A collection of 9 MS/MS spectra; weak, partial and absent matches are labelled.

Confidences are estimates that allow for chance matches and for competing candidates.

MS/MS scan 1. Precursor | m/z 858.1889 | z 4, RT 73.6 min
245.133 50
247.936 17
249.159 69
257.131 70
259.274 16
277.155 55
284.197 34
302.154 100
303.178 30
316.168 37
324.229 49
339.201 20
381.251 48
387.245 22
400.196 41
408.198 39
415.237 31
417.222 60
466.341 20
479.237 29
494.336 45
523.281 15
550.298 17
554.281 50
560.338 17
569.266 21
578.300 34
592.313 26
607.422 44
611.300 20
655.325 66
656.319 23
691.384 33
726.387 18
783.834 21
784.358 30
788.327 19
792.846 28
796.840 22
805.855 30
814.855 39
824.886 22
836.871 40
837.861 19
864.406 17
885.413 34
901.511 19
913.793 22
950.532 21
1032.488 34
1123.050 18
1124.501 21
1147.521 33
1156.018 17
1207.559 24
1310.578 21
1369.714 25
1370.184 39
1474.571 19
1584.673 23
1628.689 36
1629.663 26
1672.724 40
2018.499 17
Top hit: no peptide assigned

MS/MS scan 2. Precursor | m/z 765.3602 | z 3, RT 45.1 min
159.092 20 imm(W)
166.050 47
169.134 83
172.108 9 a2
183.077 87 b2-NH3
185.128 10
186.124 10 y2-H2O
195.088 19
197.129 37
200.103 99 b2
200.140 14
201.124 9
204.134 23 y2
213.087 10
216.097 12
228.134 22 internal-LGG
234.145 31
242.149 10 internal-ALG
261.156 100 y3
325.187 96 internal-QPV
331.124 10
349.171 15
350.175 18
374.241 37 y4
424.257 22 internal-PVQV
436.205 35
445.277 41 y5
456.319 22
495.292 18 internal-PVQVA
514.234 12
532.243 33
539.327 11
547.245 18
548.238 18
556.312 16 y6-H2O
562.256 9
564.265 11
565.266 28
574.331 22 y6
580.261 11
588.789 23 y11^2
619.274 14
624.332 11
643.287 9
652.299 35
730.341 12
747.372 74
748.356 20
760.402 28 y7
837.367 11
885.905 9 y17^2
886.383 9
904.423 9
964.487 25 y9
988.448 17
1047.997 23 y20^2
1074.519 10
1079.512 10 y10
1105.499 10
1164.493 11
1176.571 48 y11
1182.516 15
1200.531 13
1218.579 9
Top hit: AQPVQVAEGSEPDGFWEALGGK and a sodium ion in place of a proton (+21.982 Da), position not fixed by the fragments, 90%

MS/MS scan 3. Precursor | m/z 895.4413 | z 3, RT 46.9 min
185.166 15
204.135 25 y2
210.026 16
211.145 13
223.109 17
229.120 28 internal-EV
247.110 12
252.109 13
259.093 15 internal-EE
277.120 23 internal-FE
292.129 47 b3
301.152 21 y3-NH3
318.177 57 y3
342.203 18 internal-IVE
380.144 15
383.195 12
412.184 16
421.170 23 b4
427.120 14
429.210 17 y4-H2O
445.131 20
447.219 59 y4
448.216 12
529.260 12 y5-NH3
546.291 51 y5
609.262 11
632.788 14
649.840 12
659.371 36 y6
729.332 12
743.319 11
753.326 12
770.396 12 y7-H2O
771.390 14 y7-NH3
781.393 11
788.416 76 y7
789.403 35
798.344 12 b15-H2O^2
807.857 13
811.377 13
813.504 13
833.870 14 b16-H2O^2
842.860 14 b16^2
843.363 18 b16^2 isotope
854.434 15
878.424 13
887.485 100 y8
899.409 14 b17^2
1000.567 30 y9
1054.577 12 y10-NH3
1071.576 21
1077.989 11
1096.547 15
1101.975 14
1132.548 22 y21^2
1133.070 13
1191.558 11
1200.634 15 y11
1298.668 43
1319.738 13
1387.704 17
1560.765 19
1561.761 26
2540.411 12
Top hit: SGFEPASLKEEVGEEAIVELVENGK, carrying an aluminium ion in place of three protons (+23.958 Da) at an undetermined site, 40%; none of these, 60%

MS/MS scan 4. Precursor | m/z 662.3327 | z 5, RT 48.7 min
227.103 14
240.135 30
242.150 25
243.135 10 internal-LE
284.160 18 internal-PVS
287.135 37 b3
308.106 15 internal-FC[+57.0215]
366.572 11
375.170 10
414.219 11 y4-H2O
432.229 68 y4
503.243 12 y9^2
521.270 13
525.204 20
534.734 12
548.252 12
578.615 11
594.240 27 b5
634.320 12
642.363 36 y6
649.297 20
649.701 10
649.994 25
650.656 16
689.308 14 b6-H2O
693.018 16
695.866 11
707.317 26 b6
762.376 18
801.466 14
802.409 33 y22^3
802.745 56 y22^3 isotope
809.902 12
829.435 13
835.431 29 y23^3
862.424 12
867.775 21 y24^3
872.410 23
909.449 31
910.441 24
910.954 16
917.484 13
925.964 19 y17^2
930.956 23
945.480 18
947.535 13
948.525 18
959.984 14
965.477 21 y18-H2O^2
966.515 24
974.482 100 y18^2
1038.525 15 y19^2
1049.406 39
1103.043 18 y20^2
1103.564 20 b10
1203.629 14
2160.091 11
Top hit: TGQFC[+57.0215]LPVSLEKPPQAYSVLSPEVPLPGMK, carrying a calcium ion in place of two protons (+37.947 Da) at an undetermined site, 40%; none of these, 60%

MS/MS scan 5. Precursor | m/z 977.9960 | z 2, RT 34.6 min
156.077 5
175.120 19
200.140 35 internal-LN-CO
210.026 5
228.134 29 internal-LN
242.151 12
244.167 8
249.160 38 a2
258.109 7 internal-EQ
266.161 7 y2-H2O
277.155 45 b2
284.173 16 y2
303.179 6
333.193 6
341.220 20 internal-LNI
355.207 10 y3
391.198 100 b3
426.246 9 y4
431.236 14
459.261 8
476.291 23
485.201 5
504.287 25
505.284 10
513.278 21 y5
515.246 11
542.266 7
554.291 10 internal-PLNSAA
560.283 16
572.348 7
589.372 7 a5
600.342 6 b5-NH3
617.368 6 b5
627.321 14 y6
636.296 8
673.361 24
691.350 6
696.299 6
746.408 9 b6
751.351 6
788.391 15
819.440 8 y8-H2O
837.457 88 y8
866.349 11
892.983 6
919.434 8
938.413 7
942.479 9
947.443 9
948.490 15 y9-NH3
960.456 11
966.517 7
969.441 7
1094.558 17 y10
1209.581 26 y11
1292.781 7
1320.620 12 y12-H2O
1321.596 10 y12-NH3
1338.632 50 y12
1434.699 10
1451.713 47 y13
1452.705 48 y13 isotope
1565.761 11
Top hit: YLNILEDEQPLNSAAHK, 99%

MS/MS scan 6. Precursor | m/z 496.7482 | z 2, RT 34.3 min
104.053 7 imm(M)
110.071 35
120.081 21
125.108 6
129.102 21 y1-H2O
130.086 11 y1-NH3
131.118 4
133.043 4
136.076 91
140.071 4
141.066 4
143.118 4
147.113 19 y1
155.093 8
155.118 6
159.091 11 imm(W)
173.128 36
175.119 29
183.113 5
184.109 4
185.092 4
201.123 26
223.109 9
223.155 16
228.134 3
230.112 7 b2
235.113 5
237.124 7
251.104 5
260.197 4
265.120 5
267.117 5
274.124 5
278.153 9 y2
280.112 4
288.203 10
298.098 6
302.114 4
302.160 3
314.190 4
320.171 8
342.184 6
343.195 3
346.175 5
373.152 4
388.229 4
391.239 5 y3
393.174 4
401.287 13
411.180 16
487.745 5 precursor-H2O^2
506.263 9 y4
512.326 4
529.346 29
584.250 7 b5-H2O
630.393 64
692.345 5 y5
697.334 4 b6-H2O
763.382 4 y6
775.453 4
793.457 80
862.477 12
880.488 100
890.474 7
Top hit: QTAWDLMK, 90%

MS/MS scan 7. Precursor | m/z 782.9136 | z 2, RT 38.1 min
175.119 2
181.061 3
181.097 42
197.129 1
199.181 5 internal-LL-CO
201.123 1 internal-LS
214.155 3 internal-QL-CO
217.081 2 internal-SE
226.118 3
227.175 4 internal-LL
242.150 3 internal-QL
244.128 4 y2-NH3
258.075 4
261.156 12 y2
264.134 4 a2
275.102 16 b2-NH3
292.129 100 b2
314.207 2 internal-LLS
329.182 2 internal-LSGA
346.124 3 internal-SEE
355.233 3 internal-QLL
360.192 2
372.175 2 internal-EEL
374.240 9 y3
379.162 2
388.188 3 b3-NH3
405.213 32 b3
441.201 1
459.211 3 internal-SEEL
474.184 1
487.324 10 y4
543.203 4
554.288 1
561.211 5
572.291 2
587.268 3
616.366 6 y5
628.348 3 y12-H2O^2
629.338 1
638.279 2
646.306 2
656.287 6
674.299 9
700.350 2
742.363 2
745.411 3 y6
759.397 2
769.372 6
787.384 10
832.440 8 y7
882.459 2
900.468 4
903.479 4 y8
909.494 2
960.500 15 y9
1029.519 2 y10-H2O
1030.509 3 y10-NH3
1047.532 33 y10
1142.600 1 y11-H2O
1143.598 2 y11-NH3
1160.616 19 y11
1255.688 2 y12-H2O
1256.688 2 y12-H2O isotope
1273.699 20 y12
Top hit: YQLLSGASEELLNK, 99%

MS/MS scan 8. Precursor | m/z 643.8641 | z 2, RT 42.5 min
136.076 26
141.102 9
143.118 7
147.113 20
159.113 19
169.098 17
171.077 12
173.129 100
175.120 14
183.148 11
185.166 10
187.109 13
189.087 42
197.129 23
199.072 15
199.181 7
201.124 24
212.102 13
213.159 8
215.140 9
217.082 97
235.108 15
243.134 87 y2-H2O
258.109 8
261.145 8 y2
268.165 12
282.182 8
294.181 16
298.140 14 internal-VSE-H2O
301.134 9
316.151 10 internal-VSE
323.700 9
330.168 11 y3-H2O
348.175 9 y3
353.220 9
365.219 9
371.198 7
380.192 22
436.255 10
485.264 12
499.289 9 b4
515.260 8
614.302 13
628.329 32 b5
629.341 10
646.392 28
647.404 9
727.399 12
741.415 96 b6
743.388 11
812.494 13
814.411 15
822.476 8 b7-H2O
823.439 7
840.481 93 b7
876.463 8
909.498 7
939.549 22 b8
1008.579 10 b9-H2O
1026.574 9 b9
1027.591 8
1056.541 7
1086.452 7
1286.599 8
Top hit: KQELELVVSEL, 99%

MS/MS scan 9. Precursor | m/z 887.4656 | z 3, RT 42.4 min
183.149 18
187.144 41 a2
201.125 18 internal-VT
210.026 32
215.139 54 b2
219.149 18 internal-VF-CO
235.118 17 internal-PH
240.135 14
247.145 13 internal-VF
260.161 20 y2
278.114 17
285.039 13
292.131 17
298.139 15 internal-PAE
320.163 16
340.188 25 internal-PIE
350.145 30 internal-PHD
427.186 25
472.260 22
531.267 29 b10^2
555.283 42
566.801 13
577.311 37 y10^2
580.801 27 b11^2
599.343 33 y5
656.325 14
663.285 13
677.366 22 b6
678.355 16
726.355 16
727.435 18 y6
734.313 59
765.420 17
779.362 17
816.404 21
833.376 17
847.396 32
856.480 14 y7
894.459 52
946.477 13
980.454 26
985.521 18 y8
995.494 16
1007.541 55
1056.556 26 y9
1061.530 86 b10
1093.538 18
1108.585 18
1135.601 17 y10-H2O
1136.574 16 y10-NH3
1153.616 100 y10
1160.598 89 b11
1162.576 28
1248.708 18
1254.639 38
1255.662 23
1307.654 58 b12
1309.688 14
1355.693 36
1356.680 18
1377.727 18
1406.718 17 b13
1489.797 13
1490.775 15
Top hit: TLLPHDPTADVFVTPAEEKPIEIQ, 99%

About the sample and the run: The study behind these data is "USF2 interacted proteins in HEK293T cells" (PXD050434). Sample origin: Homo sapiens. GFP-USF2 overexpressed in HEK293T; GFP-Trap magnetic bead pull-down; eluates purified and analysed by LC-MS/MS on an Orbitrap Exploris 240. Sample details: strain: HEK293T; material: cells; genotype: overexpression of GFP-USF2; treatment: GFP-Trap pull-down (bait GFP-USF2); extract: GFP-Trap eluate. Proteolysis was carried out with trypsin. Fragmentation: HCD; instrument: Orbitrap Exploris 240.